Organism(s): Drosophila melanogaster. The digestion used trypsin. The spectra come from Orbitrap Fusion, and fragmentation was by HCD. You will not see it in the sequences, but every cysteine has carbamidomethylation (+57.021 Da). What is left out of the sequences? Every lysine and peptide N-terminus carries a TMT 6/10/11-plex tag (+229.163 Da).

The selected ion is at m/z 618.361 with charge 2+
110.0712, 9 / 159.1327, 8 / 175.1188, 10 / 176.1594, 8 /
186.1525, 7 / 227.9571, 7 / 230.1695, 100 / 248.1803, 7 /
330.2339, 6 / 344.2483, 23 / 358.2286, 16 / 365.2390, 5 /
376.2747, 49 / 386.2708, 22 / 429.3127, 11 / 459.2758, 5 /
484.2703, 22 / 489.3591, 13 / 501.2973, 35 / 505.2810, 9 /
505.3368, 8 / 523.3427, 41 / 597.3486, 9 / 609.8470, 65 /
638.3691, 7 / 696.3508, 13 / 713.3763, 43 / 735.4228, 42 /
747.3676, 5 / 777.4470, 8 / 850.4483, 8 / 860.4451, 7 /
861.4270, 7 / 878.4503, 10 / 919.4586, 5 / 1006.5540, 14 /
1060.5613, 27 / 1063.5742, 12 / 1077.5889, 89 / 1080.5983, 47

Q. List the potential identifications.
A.
1) QTGACLK 0.95

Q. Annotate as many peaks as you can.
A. intact tag (230.1695); parent-17(2+) (609.8470); y1 (376.2747); b1 (358.2286); y2 (489.3591); y5 (777.4470); b6 (860.4451); a1 (330.2339); b5 (747.3676); b2 (459.2758)